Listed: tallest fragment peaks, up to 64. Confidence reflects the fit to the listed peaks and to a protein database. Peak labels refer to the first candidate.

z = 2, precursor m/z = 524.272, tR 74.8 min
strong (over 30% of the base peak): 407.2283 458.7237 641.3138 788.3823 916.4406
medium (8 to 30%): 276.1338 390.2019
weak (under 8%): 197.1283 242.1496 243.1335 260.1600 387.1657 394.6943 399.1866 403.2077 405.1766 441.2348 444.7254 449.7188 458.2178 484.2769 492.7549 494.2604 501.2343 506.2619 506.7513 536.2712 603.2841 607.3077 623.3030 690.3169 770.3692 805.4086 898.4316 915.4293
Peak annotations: y2+ +QL 260.1600, y3+ +F 407.2283, y4+ +E 536.2712, y5+ +A 607.3077, b4+ 441.2348, b6+ +AE 641.3138, b7+ +F 788.3823, b8+ +Q 916.4406, y2-H2O+ 242.1496, y2-NH3+ 243.1335, y3-NH3+ 390.2019, b5-H2O+ 494.2604, b6-H2O+ 623.3030, b7-H2O+ 770.3692, b8-H2O+ 898.4316, internal FQ 276.1338, internal EFQ-H2O 387.1657, internal PTEA 399.1866, internal EFQ 405.1766
Leading candidate: LPTEAEFQL (confidence 98%)
Modified residues: none | Calculated monoisotopic mass: 1046.5284 Da | Explained intensity: 80% | Backbone bonds with an ion: 5 of 8 | Source protein: Terminal nucleotidyltransferase 5C (TENT5C, Q5VWP2) | Location: 99-107 | Organism: Homo sapiens | Measured neutral mass: 1046.529 Da

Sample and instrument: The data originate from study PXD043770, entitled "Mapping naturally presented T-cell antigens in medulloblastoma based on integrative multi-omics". The sample was taken from Homo sapiens. Sample conditions: material: brain tumor tissue; clinical group: medulloblastoma; extract: HLA class I immunoprecipitation (W6/32). These peptides were analyzed without prior protease digestion. Data were collected with CID fragmentation on Orbitrap Fusion Lumos.